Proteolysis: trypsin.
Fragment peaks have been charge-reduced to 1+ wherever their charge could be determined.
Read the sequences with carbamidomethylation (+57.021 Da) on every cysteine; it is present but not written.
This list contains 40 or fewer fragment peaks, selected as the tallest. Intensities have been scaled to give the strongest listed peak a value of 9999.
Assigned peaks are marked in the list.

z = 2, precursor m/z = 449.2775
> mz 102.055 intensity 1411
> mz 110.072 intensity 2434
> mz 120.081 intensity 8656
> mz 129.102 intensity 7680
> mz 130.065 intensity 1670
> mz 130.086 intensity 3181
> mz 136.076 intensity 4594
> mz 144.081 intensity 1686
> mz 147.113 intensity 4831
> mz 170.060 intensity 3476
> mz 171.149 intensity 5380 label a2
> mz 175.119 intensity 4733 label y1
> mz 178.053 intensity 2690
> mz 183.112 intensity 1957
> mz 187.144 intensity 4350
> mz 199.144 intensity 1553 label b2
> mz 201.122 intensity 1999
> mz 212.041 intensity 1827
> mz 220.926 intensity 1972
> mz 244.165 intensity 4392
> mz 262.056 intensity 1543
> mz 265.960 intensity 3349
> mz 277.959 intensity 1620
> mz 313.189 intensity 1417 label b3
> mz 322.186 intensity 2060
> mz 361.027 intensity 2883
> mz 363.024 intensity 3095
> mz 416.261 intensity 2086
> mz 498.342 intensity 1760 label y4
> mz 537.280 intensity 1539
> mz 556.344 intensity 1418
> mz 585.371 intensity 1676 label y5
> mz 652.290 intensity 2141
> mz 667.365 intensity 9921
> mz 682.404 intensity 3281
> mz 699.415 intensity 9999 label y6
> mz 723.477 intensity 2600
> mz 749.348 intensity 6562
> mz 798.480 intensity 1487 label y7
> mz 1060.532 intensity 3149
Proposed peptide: VVNSPLLR, probability 98%
Elemental formula: C40H72N12O11
Theoretical neutral mass: 896.5444 Da
Error: -4.3 ppm
Share of listed intensity explained: 21%
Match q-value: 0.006
Precursor neutral mass: 896.540 Da
Order taken from the database: P5-L7